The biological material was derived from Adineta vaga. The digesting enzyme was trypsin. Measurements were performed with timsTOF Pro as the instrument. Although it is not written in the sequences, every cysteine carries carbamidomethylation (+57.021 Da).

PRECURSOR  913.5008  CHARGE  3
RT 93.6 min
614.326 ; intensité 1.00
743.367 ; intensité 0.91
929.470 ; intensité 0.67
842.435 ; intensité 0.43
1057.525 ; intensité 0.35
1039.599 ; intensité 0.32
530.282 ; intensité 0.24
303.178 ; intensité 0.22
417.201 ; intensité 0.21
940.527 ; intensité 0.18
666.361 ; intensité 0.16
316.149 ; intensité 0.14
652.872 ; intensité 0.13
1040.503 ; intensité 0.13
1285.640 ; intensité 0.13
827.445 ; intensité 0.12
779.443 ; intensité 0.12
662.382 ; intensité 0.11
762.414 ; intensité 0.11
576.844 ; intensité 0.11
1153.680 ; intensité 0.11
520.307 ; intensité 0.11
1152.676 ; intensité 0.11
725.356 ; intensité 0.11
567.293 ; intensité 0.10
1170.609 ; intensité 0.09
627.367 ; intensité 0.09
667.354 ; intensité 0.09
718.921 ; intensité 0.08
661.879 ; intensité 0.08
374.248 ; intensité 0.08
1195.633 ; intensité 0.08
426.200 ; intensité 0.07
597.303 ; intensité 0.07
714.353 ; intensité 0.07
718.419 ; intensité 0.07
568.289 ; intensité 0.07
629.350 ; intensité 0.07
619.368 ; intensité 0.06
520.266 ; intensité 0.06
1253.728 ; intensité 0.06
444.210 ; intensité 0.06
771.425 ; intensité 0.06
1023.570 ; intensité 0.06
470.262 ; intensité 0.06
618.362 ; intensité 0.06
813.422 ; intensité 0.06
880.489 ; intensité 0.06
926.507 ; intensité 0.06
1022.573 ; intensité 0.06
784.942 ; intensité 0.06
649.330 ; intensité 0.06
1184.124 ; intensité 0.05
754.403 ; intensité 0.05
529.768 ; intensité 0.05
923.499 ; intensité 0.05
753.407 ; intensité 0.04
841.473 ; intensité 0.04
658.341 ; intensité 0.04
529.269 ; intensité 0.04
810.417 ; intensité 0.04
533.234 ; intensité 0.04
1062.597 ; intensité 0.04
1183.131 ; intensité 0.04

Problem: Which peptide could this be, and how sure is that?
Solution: LLFPQNNLVLTSIDIQSVEPVDQR 0.99

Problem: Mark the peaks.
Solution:
y2: 303.178
y5: 614.326
y6: 743.367
y7: 842.435
y8: 929.470
y9: 1057.525
y9^2: 529.269
y10: 1170.609
y11: 1285.640
y21^2: 1183.131
b3: 374.248
b7: 827.445
b8: 940.527
b9: 1039.599
b10: 1152.676
b11: 1253.728
y5-17: 597.303
y6-18: 725.356
y9-17: 1040.503
y9-18^2: 520.266
b7-17: 810.417
b8-17: 923.499
b9-17: 1022.573
int(SID): 316.149
int(TSID): 417.201
int(DIQS): 444.210
int(IDIQ): 470.262
int(PQNNL): 567.293
int(PQNNLV): 666.361
y9^2 iso1: 529.768
b9-17 iso1: 1023.570
b10 iso1: 1153.680

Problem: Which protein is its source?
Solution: Major vault protein (EDS130_LOCUS29728, A0A815CEV5, Adineta ricciae), residues 610 to 633; it is shared, with other genes numbering 10.

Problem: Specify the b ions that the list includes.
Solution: b3, b7, b8, b9, b10 and b11.